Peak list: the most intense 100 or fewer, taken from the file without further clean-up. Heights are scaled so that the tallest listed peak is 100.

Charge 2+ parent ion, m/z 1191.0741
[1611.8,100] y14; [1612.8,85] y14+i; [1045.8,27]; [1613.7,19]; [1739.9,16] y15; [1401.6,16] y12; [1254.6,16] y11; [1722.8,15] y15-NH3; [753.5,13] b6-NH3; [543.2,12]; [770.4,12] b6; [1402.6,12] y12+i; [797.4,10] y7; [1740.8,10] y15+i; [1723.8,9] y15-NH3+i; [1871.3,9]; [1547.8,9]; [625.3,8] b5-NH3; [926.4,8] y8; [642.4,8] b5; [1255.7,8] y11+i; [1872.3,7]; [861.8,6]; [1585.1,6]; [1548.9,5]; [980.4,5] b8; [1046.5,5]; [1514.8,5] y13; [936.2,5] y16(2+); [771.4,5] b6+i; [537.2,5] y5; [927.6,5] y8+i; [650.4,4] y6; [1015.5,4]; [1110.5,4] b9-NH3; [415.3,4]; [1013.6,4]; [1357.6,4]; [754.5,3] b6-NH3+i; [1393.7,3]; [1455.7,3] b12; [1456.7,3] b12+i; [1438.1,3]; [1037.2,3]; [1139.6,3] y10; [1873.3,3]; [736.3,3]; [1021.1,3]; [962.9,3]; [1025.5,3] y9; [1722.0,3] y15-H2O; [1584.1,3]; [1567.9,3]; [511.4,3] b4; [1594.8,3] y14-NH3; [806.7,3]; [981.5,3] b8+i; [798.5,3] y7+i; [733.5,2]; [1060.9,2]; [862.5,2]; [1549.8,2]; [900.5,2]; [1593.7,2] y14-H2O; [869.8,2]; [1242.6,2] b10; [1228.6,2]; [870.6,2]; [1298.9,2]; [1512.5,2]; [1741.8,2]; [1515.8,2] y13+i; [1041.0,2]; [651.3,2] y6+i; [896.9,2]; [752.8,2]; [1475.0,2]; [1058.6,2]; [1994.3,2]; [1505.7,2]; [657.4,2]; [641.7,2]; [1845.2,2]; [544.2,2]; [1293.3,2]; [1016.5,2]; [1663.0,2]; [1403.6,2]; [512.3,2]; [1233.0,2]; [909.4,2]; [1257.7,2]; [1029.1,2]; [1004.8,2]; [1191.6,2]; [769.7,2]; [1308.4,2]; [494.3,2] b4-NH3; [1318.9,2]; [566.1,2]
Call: LNPWMQPIFDNVEFLM[Oxidation]GADK
Certainty: firm, 99%
Other possibilities: n/a
Modified residues: oxidation on M16
Molecular formula: C109H161N25O31S2
Monoisotopic mass: 2380.1232 Da
Precursor error: +4.4 ppm
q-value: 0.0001
Stretches of unproven order: L1-W4, M16-K20

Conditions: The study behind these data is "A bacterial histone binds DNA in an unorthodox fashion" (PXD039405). Experimental condition: organism: Bdellovibrio bacteriovorus; material: cells; extract: sucrose gradient top fraction (soluble cytosolic proteins); method: LTQ Orbitrap Velos, CID, 120 min stepped gradient. Digest: trypsin. Precursors were fragmented using CID. Fragment m/z values are accurate only to about 0.5.